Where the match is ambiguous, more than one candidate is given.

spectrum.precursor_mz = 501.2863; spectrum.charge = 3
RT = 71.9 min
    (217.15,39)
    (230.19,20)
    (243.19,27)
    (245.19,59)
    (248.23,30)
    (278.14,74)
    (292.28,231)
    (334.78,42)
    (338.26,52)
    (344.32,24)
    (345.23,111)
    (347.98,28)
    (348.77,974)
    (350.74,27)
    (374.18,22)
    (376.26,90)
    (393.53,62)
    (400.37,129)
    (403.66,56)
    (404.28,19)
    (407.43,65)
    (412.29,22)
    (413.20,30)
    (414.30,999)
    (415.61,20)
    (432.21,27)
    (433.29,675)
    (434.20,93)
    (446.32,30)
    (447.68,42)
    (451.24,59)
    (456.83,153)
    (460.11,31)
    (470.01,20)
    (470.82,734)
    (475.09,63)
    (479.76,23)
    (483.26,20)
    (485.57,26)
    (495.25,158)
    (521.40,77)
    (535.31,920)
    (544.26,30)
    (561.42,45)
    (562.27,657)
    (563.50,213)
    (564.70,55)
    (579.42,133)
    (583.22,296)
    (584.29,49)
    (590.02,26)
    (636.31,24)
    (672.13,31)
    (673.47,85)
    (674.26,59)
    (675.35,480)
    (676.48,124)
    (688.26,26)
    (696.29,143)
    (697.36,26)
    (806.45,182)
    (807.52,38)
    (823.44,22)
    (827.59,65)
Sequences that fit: {"(+229.16)-DTHLMLEGK(+229.16)": "confident"}
Monoisotopic mass: 1500.8376 Da
Mass error: -0.3 ppm
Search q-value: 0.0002
Protein match: RhoGEF domain (PAPYR_6273, A0ABQ8UHZ3)
Measured neutral mass: 1500.837 Da
Order taken from the database: none
Ion assignments:
b5^2 414.30
b4^2 348.77
b7^2 535.31
b6^2 470.82
y2 433.29
y3 562.27
y4 675.35
b3 583.22
b3^2 292.28
y5 806.45
p-18^3 495.25
b4 696.29
y8^2 579.42
y4 M+1 676.48
b1 345.23
y2 M+1 434.20
y1 376.26
y4^2 338.26
b3 M+1 584.29
y5 M+1 807.52
b2 446.32
b4 M+1 697.36

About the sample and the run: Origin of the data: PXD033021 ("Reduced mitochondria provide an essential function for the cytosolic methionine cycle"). The sample material stems from Paratrimastix pyriformis. Recorded for this sample: material: cells; tmt channels: differential centrifugation subcellular fractions (LOPIT). The enzyme used for digestion was trypsin. Instrument: Orbitrap Fusion; fragmentation: CID. MS2 resolution: low (0.5 m/z tolerance).